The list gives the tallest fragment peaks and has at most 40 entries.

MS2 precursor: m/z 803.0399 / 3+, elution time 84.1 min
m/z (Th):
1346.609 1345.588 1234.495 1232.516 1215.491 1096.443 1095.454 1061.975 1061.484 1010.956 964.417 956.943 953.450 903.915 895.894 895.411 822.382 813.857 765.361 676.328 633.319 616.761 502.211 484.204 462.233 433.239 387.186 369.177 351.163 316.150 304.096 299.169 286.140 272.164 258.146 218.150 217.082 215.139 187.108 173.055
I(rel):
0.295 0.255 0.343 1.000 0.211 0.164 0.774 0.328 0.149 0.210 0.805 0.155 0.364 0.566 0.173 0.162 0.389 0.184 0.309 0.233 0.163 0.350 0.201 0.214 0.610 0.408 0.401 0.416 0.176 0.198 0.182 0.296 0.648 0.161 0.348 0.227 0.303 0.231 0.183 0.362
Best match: DGLTDVYNK[Propionyl]IHMGNC[Carbamidomethyl]AENTAK
Probability correct: 0.90
Other contenders: nothing close
Mass error: +1.4 ppm
Matched intensity: 80%
Cleavages seen: 14 of 20
Source protein: Acetyl-CoA acetyltransferase, mitochondrial (Acat1, Q8QZT1)
Protein's organism: Mus musculus
Precursor neutral mass: 2406.098 Da
Order not shown by the fragments: D1-G2, G13-C15, A16-E17, N18-T19, A20-K21
Ions assigned:
173.055	b2
215.139	LT internal
217.082	TD internal
218.150	y2
258.146	a3
286.140	b3
299.169	NK[Propionyl] internal
316.150	TDV internal
369.177	b4-H2O
387.186	b4
433.239	y4
462.233	YNK[Propionyl] internal
484.204	b5-H2O
502.211	b5
616.761	y11^2
633.319	y6
765.361	y13^2
822.382	y14^2
895.411	y15-NH3^2
903.915	y15^2
953.450	y16^2
964.417	y9
1010.956	y17^2
1061.484	y18^2
1095.454	y10
1215.491	y11-NH3
1232.516	y11
1345.588	y12

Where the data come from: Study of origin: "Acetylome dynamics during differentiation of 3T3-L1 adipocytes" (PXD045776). Source organism: Mus musculus. The peptides result from digestion with trypsin. The measurements were made on Q Exactive HF.